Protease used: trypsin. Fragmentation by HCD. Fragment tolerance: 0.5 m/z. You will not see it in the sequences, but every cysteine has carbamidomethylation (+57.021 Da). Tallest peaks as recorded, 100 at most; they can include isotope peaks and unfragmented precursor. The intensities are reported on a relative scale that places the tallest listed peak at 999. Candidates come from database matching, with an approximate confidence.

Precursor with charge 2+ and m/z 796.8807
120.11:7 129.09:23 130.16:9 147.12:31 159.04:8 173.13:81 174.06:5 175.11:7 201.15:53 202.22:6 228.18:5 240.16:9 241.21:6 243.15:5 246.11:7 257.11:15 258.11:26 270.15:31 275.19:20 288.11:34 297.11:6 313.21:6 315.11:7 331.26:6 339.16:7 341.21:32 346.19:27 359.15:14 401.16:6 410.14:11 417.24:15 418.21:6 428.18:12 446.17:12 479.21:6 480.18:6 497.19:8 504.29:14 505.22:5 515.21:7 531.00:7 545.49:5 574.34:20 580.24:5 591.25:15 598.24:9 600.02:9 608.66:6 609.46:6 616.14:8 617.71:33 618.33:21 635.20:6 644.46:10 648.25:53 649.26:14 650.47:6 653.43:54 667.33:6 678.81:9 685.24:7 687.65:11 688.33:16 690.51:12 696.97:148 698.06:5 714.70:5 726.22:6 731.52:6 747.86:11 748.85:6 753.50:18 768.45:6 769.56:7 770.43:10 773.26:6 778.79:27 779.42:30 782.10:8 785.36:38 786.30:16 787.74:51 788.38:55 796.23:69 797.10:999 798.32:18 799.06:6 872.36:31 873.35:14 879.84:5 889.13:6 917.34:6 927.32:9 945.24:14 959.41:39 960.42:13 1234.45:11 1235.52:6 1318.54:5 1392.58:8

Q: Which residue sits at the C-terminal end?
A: Lysine [K].

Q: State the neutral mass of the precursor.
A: With 1.00728 as the proton mass, (m/z − 1.00728) × 2 = 1591.747 Da.

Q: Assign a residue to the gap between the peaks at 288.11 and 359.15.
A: The spacing comes out at 71.04. That corresponds to alanine (A), residue mass 71.04.

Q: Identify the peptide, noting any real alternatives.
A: SLSASSTSSHGSSAAQK
Conf.: secure
Competing matches: none

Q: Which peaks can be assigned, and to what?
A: 129.09 y1-H2O, 147.12 y1, 173.13 a2, 201.15 b2, 257.11 y2-H2O, 258.11 y2-NH3, 270.15 b3-H2O, 275.19 y2, 288.11 b3, 331.26 a4, 341.21 b4-H2O, 346.19 y3, 359.15 b4, 417.24 y4, 428.18 b5-H2O, 446.17 b5, 504.29 y5, 515.21 b6-H2O, 591.25 y6, 617.71 y13 2+, 648.25 y7, 649.26 y7 iso1, 653.43 y14 2+, 696.97 y15 2+, 753.50 y16 2+, 785.36 y8, 786.30 y8 iso1, 787.74 p-H2O 2+, 872.36 y9, 873.35 y9 iso1, 927.32 b10-H2O, 959.41 y10, 960.42 y10 iso1, 1234.45 y13, 1235.52 y13 iso1, 1318.54 b15, 1392.58 y15

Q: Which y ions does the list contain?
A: y1, y2, y3, y4, y5, y6, y7, y8, y9, y10, y13, y14, y15 and y16.

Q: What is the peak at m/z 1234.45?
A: The peak at m/z 1234.45 is y13: the last 13 residues (SSTSSHGSSAAQK), charge 1+.

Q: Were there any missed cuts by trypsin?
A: None were missed.

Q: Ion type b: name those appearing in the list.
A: b2, b3, b4, b5 and b15.